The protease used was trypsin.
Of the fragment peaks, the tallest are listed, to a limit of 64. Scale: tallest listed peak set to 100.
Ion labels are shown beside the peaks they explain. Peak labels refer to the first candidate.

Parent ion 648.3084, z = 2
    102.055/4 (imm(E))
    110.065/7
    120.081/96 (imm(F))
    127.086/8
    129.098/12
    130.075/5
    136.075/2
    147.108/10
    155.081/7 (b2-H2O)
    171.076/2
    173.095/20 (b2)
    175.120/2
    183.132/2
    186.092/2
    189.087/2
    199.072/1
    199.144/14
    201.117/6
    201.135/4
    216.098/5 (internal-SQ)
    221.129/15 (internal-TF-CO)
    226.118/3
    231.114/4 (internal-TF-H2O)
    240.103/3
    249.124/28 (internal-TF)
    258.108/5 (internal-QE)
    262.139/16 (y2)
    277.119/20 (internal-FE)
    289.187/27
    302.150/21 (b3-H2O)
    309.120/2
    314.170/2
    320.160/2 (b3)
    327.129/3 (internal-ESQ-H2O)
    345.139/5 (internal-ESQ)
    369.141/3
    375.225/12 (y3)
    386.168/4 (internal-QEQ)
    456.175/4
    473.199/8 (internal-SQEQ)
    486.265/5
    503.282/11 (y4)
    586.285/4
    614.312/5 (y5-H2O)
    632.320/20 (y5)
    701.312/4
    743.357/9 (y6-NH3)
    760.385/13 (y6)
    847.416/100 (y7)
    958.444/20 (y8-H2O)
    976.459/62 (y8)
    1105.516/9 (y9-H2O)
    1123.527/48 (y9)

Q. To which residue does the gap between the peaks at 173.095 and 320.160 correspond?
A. Gap 147.065: phenylalanine (F), residue mass 147.068.

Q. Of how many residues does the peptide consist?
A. Its length is 11 residues.

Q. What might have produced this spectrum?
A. ATFESQEQLDK
Posterior probability: 99%